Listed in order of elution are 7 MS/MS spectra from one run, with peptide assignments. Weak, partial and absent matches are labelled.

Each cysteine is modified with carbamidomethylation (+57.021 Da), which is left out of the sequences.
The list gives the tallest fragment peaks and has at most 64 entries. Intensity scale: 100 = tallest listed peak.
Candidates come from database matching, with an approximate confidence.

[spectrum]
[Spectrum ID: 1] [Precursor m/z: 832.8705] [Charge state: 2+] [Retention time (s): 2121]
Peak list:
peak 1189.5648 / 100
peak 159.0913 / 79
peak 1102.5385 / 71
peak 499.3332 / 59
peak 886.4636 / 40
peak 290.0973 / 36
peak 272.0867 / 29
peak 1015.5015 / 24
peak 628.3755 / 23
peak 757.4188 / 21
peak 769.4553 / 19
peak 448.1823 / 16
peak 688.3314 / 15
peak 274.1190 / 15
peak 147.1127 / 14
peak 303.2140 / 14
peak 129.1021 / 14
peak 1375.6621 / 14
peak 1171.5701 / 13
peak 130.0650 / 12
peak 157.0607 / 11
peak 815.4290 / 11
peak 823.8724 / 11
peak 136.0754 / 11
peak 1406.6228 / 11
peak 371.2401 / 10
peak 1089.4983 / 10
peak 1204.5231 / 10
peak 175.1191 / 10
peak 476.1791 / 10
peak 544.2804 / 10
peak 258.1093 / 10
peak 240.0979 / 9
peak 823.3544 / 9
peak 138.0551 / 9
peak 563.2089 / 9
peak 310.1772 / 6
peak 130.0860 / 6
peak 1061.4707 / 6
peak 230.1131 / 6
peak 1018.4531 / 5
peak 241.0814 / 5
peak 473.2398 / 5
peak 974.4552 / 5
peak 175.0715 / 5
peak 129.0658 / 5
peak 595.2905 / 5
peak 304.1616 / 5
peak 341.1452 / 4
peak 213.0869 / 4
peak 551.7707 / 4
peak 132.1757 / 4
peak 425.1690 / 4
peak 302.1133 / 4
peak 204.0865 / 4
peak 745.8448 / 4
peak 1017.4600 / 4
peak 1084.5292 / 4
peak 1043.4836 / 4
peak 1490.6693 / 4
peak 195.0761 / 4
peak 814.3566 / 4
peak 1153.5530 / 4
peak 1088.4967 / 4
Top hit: SSDWSSEEEEPVRK
Confidence in the match: near certain, 99%
Labelled peaks: 1189.5648 y10 | 159.0913 immonium W | 1102.5385 y9 | 499.3332 y4 | 886.4636 y7 | 290.0973 b3 | 272.0867 b3-H2O | 1015.5015 y8 | 628.3755 y5 | 757.4188 y6 | 448.1823 a4 | 688.3314 y11^2+ | 274.1190 int. WS | 147.1127 y1 | 303.2140 y2 | 129.1021 y1-H2O | 1375.6621 y11 | 1171.5701 y10-H2O | 157.0607 b2-H2O | 823.8724 precursor-H2O^2+ | 476.1791 b4 | 563.2089 b5 | 130.0860 y1-NH3 | 175.0715 b2 | 595.2905 y10^2+ | 551.7707 y9^2+ | 302.1133 int. DW | 745.8448 y12^2+ | 1084.5292 y9-H2O | 1490.6693 y12

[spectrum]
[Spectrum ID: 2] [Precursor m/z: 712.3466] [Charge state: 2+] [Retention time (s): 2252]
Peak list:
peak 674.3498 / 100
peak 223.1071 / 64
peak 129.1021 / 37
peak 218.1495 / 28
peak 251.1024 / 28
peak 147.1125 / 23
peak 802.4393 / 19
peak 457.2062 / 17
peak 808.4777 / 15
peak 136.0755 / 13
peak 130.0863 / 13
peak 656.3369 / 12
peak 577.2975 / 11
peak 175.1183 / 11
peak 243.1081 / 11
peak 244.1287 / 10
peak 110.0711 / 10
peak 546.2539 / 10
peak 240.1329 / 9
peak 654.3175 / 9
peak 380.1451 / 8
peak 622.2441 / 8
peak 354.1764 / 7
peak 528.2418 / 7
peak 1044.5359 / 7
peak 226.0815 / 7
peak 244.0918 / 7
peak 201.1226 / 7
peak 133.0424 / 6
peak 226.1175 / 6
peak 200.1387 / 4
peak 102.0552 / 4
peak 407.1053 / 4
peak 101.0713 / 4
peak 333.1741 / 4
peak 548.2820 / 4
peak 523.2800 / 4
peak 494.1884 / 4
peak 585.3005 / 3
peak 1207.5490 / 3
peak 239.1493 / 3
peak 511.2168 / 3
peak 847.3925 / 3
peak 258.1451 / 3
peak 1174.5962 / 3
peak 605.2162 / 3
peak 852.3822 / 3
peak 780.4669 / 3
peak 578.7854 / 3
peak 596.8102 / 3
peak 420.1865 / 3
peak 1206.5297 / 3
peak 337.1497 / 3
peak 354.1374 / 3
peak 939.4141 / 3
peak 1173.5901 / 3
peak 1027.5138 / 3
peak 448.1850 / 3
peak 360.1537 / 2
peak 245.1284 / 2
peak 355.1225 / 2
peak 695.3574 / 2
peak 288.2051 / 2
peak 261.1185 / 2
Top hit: SYENQKPPFDAK
Confidence in the match: near certain, 99%
Labelled peaks: 674.3498 y6 | 223.1071 a2 | 129.1021 y1-H2O | 218.1495 y2 | 251.1024 b2 | 147.1125 y1 | 802.4393 y7 | 457.2062 int. PPFD | 136.0755 immonium Y | 130.0863 y1-NH3 | 656.3369 y6-H2O | 577.2975 y5 | 243.1081 int. NQ | 546.2539 b9^2+ | 380.1451 b3 | 622.2441 b5 | 528.2418 int. PPFDA | 1044.5359 y9 | 226.0815 int. EN-H2O | 244.0918 int. EN | 201.1226 y2-NH3 | 200.1387 y2-H2O | 102.0552 immonium E | 101.0713 immonium Q | 333.1741 y3 | 494.1884 b4 | 847.3925 b7 | 1174.5962 y10 M+1 | 605.2162 b5-NH3 | 578.7854 y10-NH3^2+ | 1206.5297 b10 | 1173.5901 y10 | 1027.5138 y9-NH3 | 360.1537 int. PFD | 245.1284 int. PF

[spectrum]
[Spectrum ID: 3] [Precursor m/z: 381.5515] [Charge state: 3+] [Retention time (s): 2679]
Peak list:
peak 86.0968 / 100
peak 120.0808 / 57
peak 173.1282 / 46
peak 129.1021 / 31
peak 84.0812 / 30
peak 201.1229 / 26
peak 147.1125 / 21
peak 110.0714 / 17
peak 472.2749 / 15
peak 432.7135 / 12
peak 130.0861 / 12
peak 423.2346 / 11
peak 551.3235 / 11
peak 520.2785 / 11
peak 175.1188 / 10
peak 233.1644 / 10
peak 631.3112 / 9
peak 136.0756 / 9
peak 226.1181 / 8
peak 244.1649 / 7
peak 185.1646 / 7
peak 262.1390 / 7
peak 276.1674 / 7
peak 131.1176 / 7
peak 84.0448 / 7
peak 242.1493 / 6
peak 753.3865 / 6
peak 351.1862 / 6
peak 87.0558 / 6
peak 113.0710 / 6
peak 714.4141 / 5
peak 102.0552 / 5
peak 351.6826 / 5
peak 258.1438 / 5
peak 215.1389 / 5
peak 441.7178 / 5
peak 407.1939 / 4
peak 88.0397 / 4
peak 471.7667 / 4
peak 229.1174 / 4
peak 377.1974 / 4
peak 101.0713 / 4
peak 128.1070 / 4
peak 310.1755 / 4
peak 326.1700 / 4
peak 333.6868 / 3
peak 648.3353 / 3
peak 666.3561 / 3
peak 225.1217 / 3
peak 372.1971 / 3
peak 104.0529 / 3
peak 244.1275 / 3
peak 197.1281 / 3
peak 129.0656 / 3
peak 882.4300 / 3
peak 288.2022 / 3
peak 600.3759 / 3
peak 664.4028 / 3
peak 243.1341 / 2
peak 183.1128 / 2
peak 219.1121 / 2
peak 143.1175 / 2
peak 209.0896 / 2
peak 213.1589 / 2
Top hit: SIDLNKPIDK
Confidence in the match: near certain, 99%
Labelled peaks: 86.0968 immonium L/I | 173.1282 a2 | 129.1021 y1-H2O | 84.0812 immonium K-NH3 | 201.1229 b2 | 147.1125 y1 | 472.2749 y4 | 130.0861 y1-NH3 | 262.1390 y2 | 87.0558 immonium N | 714.4141 y6 | 88.0397 immonium D | 471.7667 y8^2+ | 326.1700 int. PID | 244.1275 y2-H2O | 600.3759 y5 | 183.1128 b2-H2O

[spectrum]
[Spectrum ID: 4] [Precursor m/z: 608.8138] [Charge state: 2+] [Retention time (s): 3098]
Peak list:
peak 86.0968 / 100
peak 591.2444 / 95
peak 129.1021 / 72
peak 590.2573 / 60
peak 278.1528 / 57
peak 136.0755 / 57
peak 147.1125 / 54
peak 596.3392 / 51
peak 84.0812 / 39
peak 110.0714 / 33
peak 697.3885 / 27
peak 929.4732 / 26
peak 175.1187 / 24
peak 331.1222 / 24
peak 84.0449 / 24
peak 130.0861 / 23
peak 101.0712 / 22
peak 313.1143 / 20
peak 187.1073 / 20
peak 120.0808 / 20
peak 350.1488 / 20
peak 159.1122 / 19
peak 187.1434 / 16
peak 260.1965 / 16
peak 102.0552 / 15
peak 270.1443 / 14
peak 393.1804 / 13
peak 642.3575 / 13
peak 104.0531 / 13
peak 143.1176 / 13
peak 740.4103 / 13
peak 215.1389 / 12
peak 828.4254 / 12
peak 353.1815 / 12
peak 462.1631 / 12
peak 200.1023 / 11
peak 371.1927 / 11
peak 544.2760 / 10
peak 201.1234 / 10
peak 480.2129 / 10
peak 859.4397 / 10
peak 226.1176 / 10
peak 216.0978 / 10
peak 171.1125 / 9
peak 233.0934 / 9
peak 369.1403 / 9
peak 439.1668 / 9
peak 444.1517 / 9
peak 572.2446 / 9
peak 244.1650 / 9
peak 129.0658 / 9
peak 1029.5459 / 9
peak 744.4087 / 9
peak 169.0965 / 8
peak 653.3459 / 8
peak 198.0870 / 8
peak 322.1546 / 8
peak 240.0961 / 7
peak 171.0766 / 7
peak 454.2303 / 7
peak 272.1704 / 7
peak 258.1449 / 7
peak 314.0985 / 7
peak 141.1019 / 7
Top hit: SSITMTPPASPK
Confidence in the match: near certain, 99%
Labelled peaks: 86.0968 immonium L/I | 129.1021 y1-H2O | 147.1125 y1 | 596.3392 y6 | 84.0812 immonium K-NH3 | 697.3885 y7 | 929.4732 y9 | 130.0861 y1-NH3 | 270.1443 b3-H2O | 104.0531 immonium M | 828.4254 y8 | 353.1815 int. PPAS | 371.1927 b4-H2O | 244.1650 y2

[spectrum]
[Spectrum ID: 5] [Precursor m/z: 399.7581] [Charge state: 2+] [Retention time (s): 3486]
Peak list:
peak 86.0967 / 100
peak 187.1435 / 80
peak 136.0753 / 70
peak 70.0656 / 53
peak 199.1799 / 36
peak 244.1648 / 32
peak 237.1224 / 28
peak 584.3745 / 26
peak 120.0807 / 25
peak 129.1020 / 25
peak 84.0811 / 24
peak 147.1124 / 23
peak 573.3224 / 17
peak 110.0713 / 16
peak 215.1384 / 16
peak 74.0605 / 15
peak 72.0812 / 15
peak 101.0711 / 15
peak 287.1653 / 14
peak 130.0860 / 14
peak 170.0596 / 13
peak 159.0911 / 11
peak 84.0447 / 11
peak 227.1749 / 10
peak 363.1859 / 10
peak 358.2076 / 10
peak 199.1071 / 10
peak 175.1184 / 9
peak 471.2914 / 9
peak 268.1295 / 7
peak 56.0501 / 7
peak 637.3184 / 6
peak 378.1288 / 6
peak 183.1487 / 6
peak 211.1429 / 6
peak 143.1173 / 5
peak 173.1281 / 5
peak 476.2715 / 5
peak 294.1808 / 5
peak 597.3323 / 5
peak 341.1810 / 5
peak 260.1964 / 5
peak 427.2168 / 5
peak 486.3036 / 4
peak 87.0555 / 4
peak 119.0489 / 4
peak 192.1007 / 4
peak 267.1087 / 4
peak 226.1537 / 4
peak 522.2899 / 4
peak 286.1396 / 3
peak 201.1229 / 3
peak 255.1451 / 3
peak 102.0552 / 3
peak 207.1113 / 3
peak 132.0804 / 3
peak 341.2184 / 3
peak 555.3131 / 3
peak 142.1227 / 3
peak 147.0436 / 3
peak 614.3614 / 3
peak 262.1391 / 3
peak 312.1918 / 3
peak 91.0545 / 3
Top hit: TLLLNPK
Confidence in the match: toss-up, 55%
Close rivals: LTLLNPK, toss-up, 40%
Labelled peaks under the best match: 86.0967 immonium L/I | 187.1435 a2 | 70.0656 immonium P | 199.1799 int. LL-CO | 244.1648 y2 | 584.3745 y5 | 129.1020 y1-H2O | 84.0811 immonium K-NH3 | 147.1124 y1 | 215.1384 b2 | 74.0605 a1 | 130.0860 y1-NH3 | 227.1749 int. LL | 358.2076 y3 | 471.2914 y4 | 341.1810 y3-NH3 | 87.0555 immonium N | 226.1537 y2-H2O | 341.2184 int. LLN

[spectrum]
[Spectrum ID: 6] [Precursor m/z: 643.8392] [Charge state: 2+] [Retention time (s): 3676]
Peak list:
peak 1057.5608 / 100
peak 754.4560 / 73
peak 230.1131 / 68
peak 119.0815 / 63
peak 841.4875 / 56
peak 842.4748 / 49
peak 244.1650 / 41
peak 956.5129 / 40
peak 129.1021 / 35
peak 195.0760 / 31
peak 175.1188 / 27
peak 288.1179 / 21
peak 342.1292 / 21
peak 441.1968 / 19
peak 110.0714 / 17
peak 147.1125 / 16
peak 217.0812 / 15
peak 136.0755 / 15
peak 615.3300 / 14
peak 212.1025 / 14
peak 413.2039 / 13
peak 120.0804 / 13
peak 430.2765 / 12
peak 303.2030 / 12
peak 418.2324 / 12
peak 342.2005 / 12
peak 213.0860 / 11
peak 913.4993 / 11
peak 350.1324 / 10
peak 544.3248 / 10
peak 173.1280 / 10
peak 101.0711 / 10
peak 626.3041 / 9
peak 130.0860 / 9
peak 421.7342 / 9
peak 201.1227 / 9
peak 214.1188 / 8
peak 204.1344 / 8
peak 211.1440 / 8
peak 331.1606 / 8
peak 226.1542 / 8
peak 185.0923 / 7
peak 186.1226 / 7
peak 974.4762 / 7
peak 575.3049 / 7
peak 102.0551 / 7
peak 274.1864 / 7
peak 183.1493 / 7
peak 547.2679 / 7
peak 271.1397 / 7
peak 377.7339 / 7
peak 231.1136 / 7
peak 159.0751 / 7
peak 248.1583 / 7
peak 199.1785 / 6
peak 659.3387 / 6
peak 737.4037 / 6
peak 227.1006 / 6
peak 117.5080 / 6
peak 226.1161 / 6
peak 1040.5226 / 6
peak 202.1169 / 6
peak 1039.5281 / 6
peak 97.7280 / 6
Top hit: TQTDSPLNGVVR
Confidence in the match: near certain, 99%
Labelled peaks: 1057.5608 y10 | 754.4560 y7 | 230.1131 b2 | 841.4875 y8 | 956.5129 y9 | 175.1188 y1 | 217.0812 int. TD | 212.1025 b2-H2O | 413.2039 int. DSPL | 430.2765 y4 | 213.0860 b2-NH3 | 544.3248 y5 | 101.0711 immonium Q | 211.1440 int. PL | 331.1606 b3 | 185.0923 int. SP | 274.1864 y2 | 183.1493 int. PL-CO | 271.1397 int. NGV | 377.7339 y7^2+ | 231.1136 b2 M+1 | 202.1169 a2

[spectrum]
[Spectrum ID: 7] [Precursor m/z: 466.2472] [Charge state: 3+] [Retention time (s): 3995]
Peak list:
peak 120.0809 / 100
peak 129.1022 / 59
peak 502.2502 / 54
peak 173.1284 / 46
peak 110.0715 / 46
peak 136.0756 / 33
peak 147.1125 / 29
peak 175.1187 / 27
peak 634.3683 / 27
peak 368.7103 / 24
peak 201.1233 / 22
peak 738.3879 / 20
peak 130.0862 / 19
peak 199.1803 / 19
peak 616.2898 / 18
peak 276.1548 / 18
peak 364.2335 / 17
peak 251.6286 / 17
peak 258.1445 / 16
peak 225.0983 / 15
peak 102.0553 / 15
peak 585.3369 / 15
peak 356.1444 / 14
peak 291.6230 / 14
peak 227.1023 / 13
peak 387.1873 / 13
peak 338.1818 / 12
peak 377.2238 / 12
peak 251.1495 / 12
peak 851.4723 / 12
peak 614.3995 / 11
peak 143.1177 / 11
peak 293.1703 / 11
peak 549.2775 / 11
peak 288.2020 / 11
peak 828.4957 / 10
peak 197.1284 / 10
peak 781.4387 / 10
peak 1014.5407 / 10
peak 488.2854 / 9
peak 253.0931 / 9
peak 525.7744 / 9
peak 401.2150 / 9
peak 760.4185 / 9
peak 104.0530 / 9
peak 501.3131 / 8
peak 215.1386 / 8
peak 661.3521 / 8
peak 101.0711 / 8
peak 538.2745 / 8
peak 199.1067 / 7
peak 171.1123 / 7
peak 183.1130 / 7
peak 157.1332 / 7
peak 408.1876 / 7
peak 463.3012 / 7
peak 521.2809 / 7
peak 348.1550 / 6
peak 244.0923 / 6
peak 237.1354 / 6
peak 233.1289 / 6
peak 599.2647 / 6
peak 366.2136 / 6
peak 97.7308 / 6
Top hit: ILHVNGFNPEEK
Confidence in the match: near certain, 99%
Labelled peaks: 120.0809 immonium F | 129.1022 y1-H2O | 502.2502 y4 | 110.0715 immonium H | 147.1125 y1 | 634.3683 b6 | 130.0862 y1-NH3 | 199.1803 a2 | 616.2898 y5 | 276.1548 y2 | 364.2335 b3 | 251.6286 y4^2+ | 258.1445 y2-H2O | 102.0553 immonium E | 356.1444 int. PEE | 227.1023 int. PE | 387.1873 y3-H2O | 251.1495 int. LH | 781.4387 b7 | 199.1067 int. PE-CO | 463.3012 b4 | 237.1354 int. HV | 599.2647 y5-NH3

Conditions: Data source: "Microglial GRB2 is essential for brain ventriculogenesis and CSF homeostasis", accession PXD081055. Sample source (organism): Mus musculus. Recorded for this sample: material: whole brain; genotype: wild type (Grb2 fl/fl control). Proteolysis: trypsin. These are HCD spectra acquired on Q Exactive Plus.